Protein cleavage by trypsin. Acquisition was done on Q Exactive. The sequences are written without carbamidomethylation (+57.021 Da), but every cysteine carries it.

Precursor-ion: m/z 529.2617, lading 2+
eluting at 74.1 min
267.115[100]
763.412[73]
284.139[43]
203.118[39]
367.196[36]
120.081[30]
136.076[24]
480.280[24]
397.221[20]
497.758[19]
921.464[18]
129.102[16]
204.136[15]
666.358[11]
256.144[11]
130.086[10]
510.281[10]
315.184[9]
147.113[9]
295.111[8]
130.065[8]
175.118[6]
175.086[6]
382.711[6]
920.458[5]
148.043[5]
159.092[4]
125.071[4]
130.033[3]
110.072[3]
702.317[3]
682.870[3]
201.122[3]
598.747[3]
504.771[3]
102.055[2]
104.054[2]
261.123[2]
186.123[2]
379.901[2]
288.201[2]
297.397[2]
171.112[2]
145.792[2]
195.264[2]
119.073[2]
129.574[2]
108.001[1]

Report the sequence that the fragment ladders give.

Charge 2+ and m/z 529.2617 put the neutral mass of the precursor at 1056.509 Da.

Reading the y ions from the C-terminus, with water plus a proton (19.018) as the start:
y1 147.113: +128.095 = K
y2 204.136: +57.023 = G
y3 367.196: +163.060 = Y
y4 480.280: +113.084 = L/I
y5 666.358: +186.078 = W
y6 763.412: +97.054 = P
MH+ minus the last y ion: 294.10 = a gap that fits F + M(+15.99), or M + Y (order open)

These singly charged ions give only part of the sequence: {294.10}PWLYGK. Each L may be isoleucine.

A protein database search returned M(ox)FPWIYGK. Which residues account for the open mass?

294.10 Da is M(ox)F, whose residues add up to 294.104.
Calculated mass 1056.510 Da; observed 1056.509 Da.

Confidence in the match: secure
Peak assignments: imm. M 104.054, imm. F 120.081, y1-18 129.102, y1-17 130.086, imm. Y 136.076, y1 147.113, imm. W 159.092, y2-18 186.123, y2 204.136, int(PW-28) 256.144, a2 267.115, int(PW) 284.139, b2 295.111, y3 367.196, int(PWI) 397.221, y4 480.280, y5 666.358, y6 763.412